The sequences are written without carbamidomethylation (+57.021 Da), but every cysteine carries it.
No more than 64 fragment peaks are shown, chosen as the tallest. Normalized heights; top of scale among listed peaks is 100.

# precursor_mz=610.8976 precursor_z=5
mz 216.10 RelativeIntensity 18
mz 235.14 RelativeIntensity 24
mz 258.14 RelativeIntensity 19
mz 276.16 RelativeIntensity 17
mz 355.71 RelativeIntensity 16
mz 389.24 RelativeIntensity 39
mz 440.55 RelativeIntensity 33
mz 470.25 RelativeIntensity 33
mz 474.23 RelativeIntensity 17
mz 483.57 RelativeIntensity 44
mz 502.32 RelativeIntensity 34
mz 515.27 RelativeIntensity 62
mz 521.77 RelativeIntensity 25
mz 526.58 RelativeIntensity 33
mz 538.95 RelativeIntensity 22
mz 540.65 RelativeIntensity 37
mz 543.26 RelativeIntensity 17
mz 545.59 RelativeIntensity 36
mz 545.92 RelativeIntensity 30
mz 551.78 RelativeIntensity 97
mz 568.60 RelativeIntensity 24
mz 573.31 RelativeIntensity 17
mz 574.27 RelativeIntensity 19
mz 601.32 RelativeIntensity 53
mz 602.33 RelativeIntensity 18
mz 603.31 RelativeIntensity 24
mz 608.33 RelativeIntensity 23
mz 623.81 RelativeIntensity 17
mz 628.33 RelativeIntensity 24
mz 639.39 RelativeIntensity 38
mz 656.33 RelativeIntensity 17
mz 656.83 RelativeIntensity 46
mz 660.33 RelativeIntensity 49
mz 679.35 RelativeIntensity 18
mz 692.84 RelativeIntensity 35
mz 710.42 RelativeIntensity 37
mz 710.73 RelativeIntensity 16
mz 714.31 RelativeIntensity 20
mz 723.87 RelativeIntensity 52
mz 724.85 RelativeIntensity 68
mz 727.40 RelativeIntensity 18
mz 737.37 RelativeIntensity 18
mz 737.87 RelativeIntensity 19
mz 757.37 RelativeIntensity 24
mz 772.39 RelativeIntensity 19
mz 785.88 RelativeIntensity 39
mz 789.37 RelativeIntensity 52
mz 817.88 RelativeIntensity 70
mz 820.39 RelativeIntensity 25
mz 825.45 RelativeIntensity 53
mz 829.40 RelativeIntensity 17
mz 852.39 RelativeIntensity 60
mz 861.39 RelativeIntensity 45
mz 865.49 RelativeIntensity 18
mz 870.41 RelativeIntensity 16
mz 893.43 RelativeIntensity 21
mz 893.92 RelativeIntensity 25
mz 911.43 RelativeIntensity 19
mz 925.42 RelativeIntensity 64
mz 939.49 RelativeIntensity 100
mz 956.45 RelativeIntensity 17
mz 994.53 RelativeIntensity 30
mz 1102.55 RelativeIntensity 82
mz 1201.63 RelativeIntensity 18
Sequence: LM(+15.99)FRNARHYNEEGSQVYNDAHILEK
Est. probability: 99%
Chemical formula: C132H200N40O42S; Backbone bonds with an ion: 16 of 24; Taxon: Homo sapiens; Order not fixed by the main ion series: L1-H8, E24-K25
Ion assignments:
y8 939.49
y9(2+) 551.78
y9 1102.55
b13(2+) 817.88
b11(2+) 724.85
b15(2+) 925.42
b14-H2O(2+) 852.39
y7 825.45
y10(2+) 601.32
b12(2+) 789.37
b10(2+) 660.33
y11-NH3(2+) 656.83
b14(2+) 861.39
b11(3+) 483.57
y3 389.24
y5 639.39
y6 710.42
b13(3+) 545.59
y4 502.32
b10(3+) 440.55
b12(3+) 526.58
y8(2+) 470.25
b8(2+) 521.77
b9(2+) 603.31
y2-H2O 258.14
y13(2+) iso1 737.87
y13(2+) 737.37
int(SQ) 216.10
y10 1201.63
y11-H2O(2+) 656.33
y9-NH3(2+) 543.26
y2 276.16
y6(2+) 355.71

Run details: The sample was sourced from Homo sapiens. Sample details: strain: U2OS; treatment: hydroxyurea; time: 24 h; extract: His10-SUMO-2 conjugate purification (denaturing). Digestion: trypsin. Precursor fragmentation: HCD.